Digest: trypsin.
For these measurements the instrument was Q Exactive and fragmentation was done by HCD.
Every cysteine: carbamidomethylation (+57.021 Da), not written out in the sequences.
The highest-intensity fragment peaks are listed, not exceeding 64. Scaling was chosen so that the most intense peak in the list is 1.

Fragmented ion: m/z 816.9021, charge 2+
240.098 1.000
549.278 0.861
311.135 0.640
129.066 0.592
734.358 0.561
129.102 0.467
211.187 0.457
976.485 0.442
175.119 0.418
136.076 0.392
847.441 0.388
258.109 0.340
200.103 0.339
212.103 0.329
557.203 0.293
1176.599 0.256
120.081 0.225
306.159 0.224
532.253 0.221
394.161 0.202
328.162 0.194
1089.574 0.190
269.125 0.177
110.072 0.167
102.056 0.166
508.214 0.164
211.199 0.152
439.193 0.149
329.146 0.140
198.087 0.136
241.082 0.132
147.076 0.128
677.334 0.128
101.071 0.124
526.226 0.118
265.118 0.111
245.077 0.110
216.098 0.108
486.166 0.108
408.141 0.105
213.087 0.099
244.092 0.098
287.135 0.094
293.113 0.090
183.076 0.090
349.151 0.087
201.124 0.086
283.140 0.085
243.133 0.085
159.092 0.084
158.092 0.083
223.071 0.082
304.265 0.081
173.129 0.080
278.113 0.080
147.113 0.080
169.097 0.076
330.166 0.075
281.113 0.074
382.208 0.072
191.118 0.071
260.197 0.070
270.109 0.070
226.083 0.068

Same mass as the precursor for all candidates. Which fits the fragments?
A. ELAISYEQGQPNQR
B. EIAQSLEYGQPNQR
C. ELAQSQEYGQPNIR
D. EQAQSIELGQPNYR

Answer: D, EQAQSIELGQPNYR. b and y ions with a match: 2 for A, 2 for B, 4 for C and 10 for D.

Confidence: very high, 99%
Marked peaks: {"Q immonium": 101.07, "a1+": 102.06, "Y immonium": 136.08, "y1-NH3+": 158.09, "internal-SI-CO": 173.13, "y1+": 175.12, "internal-QS-H2O": 198.09, "internal-QA": 200.10, "internal-SI": 201.12, "internal-PN": 212.10, "internal-QS": 216.10, "b2-H2O+": 240.10, "b2-NH3+": 241.08, "internal-IE": 243.13, "b2+": 258.11, "internal-AQS-H2O": 269.13, "internal-NY": 278.11, "internal-GQP": 283.14, "internal-AQS": 287.14, "b3-H2O+": 311.14, "internal-QAQ": 328.16, "b3+": 329.15, "internal-SIE": 330.17, "b4-H2O+": 439.19, "b5-H2O+": 526.23, "y4-NH3+": 532.25, "y4+": 549.28, "y5+": 677.33, "y6+": 734.36, "y7+": 847.44, "y8+": 976.49, "y9+": 1089.57, "y10+": 1176.60}